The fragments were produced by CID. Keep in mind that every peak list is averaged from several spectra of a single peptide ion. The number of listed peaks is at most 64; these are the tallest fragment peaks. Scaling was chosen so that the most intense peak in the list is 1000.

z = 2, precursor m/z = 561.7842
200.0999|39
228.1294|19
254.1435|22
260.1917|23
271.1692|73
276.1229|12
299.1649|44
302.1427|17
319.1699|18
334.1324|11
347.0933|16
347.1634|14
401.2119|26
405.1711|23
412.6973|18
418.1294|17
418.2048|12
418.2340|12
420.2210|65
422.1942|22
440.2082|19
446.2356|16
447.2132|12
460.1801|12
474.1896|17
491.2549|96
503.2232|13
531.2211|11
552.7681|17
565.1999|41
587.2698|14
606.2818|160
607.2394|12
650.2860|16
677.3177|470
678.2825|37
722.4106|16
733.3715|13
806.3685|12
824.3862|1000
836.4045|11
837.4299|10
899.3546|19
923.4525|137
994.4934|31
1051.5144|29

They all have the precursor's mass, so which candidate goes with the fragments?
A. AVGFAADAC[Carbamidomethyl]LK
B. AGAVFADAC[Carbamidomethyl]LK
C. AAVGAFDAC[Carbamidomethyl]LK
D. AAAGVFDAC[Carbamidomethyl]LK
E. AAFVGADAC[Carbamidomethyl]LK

Choice B, AGAVFADAC[Carbamidomethyl]LK.

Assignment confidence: 0.99
Peak labels:
* 824.3862 = y7
* 677.3177 = y6
* 606.2818 = y5
* 923.4525 = y8
* 491.2549 = y4
* 271.1692 = a4
* 420.2210 = y3
* 299.1649 = b4
* 200.0999 = b3
* 994.4934 = y9
* 1051.5144 = y10
* 405.1711 = FADA internal
* 260.1917 = y2
* 228.1294 = GAV internal
* 412.6973 = y7 2+
* 418.1294 = ADAC[Carbamidomethyl] internal
* 552.7681 = precursor-H2O 2+
* 446.2356 = b5
* 347.0933 = DAC[Carbamidomethyl] internal
* 418.2340 = a5
* 460.1801 = DAC[Carbamidomethyl]L internal
* 806.3685 = y7-H2O
* 334.1324 = FAD internal